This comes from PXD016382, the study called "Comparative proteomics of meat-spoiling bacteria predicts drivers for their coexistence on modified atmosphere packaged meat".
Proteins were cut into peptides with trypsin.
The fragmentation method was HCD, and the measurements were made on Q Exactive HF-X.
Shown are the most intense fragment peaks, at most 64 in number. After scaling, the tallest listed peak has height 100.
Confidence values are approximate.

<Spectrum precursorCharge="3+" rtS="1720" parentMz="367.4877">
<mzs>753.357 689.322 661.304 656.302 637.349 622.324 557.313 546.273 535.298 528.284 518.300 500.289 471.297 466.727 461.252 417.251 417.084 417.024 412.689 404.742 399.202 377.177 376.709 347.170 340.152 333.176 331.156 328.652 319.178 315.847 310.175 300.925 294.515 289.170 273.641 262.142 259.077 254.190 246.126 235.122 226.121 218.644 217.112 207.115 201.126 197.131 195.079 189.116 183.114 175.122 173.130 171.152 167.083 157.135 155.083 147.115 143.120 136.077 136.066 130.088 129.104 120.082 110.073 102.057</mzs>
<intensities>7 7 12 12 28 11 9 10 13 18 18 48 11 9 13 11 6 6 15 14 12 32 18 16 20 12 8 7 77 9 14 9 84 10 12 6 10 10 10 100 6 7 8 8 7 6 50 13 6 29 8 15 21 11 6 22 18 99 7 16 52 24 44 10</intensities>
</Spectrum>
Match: EM(+15.99)YDFHDK (0.99)
PTMs: oxidation on M2 | Formula: C48H65N11O17S | Precursor mass error: +12.0 ppm | Backbone bonds with an ion: 6 of 7 | Observed mass: 1099.441 Da | Order not shown by the fragments: E1-M2
Ion assignments:
| m/z | ion |
|---|---|
| 147.115 | y1 |
| 262.142 | y2 |
| 399.202 | y3 |
| 546.273 | y4 |
| 273.641 | y4^2+ |
| 661.304 | y5 |
| 331.156 | y5^2+ |
| 412.689 | y6^2+ |
| 129.104 | y1-H2O |
| 130.088 | y1-NH3 |
| 259.077 | b2-H2O |
| 102.057 | a1 |
| 110.073 | immonium H |
| 120.082 | immonium F |
| 136.077 | immonium Y |